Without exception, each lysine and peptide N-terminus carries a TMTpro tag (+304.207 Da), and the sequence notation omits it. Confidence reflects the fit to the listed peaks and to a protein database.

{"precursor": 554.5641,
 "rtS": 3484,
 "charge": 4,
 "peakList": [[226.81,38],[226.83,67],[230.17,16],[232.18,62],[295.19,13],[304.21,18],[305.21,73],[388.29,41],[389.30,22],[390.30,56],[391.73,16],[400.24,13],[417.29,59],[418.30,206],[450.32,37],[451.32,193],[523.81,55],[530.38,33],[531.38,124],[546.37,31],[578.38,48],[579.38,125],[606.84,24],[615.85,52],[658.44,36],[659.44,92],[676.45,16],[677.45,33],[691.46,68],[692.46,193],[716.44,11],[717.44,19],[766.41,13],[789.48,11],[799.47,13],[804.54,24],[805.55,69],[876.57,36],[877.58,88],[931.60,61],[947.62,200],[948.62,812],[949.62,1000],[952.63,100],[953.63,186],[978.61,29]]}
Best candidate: RVWVSNPSWPNHK
How sure: 0.90
Alternative assignments: n/a
Molecular formula: C90[13C]14H157N25[15N]4O24
Calculated mass: 2214.2307 Da
Explained intensity: 10%
Observed mass: 2214.227 Da
Residues the ladder does not order: R1-N6, P7-S8, P10-H12
Fragment assignments: [(305.21, "tag ion"), (391.73, "y4-17^2+"), (400.24, "y4^2+"), (451.32, "y1"), (523.81, "b6^2+"), (606.84, "b8-18^2+"), (615.85, "b8^2+"), (799.47, "y4")]

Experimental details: Proteins were cut into peptides with trypsin. Spectrometer: Orbitrap Fusion Lumos.